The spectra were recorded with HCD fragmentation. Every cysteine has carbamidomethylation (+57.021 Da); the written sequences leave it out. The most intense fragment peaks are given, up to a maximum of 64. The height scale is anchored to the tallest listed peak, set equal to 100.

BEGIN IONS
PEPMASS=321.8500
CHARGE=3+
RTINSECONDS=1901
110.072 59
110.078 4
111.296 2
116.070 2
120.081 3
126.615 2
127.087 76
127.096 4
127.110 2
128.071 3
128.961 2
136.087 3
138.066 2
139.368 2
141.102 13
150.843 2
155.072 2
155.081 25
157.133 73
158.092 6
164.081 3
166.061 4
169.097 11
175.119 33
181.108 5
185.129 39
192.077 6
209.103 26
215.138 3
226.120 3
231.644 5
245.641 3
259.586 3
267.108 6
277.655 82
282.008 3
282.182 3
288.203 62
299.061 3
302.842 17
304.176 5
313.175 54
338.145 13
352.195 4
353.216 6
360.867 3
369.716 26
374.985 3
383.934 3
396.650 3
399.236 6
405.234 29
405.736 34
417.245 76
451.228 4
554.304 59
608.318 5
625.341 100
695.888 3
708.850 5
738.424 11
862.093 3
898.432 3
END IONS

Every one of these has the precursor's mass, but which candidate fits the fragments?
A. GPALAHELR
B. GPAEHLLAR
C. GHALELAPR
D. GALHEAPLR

Answer: A
The b and y ions that match come to 12 for A, 6 for B, 1 for C and 2 for D.

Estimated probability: 99%
Matched peaks:
| m/z | ion |
|---|---|
| 110.072 | Imm-H |
| 127.087 | a2 |
| 141.102 | int(PA-CO) |
| 155.081 | b2 |
| 157.133 | int(AL-CO) |
| 158.092 | y1-NH3 |
| 169.097 | int(PA) |
| 175.119 | y1 |
| 181.108 | int(AH-CO) |
| 185.129 | int(AL) |
| 209.103 | int(AH) |
| 226.120 | b3 |
| 267.108 | int(HE) |
| 277.655 | y4++ |
| 282.182 | int(PAL) |
| 288.203 | y2 |
| 302.842 | y8+++ |
| 313.175 | y5++ |
| 338.145 | int(AHE) |
| 353.216 | int(PALA) |
| 369.716 | y6++ |
| 399.236 | y3-H2O |
| 405.234 | y7++ |
| 417.245 | y3 |
| 451.228 | int(LAHE) |
| 554.304 | y4 |
| 608.318 | y5-NH3 |
| 625.341 | y5 |
| 738.424 | y6 |